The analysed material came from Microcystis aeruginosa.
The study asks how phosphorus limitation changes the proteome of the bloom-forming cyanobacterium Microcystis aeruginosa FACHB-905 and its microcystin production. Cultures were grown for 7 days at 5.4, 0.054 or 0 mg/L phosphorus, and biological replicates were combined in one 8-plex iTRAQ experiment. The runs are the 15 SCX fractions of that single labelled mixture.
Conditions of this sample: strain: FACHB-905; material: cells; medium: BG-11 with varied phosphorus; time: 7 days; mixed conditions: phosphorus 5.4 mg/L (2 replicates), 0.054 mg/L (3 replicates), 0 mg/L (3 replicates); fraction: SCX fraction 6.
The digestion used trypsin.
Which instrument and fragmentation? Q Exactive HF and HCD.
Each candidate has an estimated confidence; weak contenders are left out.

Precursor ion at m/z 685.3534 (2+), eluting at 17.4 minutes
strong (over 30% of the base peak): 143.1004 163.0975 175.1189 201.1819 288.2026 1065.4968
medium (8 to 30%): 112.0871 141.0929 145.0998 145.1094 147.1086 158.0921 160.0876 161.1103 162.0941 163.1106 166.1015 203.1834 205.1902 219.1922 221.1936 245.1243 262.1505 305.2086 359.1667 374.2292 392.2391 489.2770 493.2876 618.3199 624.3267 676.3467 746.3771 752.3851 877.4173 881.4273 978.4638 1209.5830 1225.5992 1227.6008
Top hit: (+304.21)-STMQELNSR - 99%
Mods: an iTRAQ 8-plex tag on the N-terminus
Molecular formula: C48[13C]7H96N17[15N]O20S
Precursor mass error: -3.8 ppm
Share of listed intensity explained: 33%
Bond coverage: 7 of 8
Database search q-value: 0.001
Protein match: Keratin, type I cytoskeletal 9 (KRT9, P35527)
Taxon: Homo sapiens
Residues whose order the peaks leave open: L6-N7
Peak annotations: 175.12 y1; 489.28 y4; 978.46 y8; 392.24 b1; 158.09 y1-NH3; 881.43 b5; 877.42 y7; 112.09 Imm-R-NH3; 359.17 y3-NH3; 746.38 y6; 624.33 b3; 262.15 y2; 245.12 y2-NH3; 493.29 b2; 618.32 y5; 752.39 b4; 676.35 precursor-H2O^2